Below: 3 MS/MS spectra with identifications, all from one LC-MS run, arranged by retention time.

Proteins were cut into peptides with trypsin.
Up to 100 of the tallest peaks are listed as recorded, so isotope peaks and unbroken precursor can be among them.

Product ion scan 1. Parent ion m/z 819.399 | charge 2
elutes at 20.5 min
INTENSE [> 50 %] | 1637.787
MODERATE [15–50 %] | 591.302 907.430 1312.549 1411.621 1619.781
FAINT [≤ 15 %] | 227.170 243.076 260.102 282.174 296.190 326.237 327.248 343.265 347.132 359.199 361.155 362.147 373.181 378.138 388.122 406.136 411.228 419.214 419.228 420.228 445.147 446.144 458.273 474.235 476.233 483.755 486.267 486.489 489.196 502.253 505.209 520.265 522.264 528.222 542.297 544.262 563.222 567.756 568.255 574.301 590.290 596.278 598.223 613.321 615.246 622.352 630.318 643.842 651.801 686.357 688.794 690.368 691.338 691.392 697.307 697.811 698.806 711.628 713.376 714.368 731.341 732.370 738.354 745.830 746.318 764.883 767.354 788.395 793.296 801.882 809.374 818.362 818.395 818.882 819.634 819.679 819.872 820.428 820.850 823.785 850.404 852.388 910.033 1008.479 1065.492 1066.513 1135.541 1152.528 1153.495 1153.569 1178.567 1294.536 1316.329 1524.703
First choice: ILVC(+57.02)SGTGC(+57.02)VATGSQK 99%
Matched intensity: 69%
Bond coverage: 12 of 15
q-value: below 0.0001
Marked peaks:
1637.787 → parent
1312.549 → y13
1411.621 → y14
591.302 → y6
907.430 → y9
1152.528 → y12
326.237 → b3
520.265 → y5
1065.492 → y11
227.170 → b2
690.368 → y7
419.228 → y4
630.318 → b6
1524.703 → y15
1294.536 → y13-18
420.228 → y4 iso1
406.136 → internal C(+57.02)SGT
697.307 → y14-18(2+)
1008.479 → y10
697.811 → y14-18(2+) iso1
850.404 → y8
788.395 → b8
486.267 → b4
713.376 → b7-18
260.102 → internal VC(+57.02)
568.255 → y12-17(2+)
502.253 → y5-18
567.756 → y12-18(2+)

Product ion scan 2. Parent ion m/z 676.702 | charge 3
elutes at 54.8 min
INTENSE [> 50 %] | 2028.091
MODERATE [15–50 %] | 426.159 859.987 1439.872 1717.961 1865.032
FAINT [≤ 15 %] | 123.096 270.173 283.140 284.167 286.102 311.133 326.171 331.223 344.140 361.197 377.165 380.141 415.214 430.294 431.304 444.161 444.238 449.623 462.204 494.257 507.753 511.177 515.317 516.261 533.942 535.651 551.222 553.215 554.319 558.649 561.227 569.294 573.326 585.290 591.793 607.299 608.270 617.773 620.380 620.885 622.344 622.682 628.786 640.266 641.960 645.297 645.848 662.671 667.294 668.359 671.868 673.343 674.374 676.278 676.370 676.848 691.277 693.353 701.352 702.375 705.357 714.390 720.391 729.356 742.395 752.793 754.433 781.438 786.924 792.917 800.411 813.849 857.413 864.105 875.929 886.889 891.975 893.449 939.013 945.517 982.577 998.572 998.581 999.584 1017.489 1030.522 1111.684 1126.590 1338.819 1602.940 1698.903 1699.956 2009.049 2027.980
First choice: YFDYTVKLPVKEDVIAK 99%
Matched intensity: 63%
Bond coverage: 11 of 16
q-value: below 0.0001
Marked peaks:
2028.091 → parent
1717.961 → y15
1439.872 → y13
426.159 → b3
1865.032 → y16
283.140 → a2
1602.940 → y14
1338.819 → y12
311.133 → b2
622.682 → y16(3+) iso1
1699.956 → y15-18
622.344 → y16(3+)
430.294 → y4
674.374 → y6
344.140 → internal EDV
620.885 → y11(2+) iso1
998.581 → y9
999.584 → y9 iso1
573.326 → y15(3+)
620.380 → y11(2+)
668.359 → internal PVKEDV
742.395 → b12(2+)
1111.684 → y10
380.141 → internal DYT
1030.522 → b8

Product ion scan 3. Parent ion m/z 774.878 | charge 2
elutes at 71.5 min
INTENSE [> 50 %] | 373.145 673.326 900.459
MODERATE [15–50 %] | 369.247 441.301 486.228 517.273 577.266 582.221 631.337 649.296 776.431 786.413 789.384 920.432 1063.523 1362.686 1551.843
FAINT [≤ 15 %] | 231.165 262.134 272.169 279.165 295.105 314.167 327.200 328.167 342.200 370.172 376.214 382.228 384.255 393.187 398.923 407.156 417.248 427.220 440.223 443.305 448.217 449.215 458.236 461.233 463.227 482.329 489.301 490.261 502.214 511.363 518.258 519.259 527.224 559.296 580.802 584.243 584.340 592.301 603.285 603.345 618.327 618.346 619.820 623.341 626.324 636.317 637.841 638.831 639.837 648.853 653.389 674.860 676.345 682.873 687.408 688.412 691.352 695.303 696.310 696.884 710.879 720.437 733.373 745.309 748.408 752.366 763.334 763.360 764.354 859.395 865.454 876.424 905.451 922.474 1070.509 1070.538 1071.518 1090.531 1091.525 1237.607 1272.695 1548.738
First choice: ADWLYNLPQWDK 99%
Matched intensity: 34%
Bond coverage: 7 of 11
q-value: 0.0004
Marked peaks:
673.326 → y5
373.145 → b3
900.459 → y7
486.228 → b4
1063.523 → y8
786.413 → y6
649.296 → b5
1362.686 → y10
876.424 → b7
458.236 → a4
448.217 → y3
763.334 → b6
527.224 → internal PQWD
1548.738 → parent
859.395 → b7-17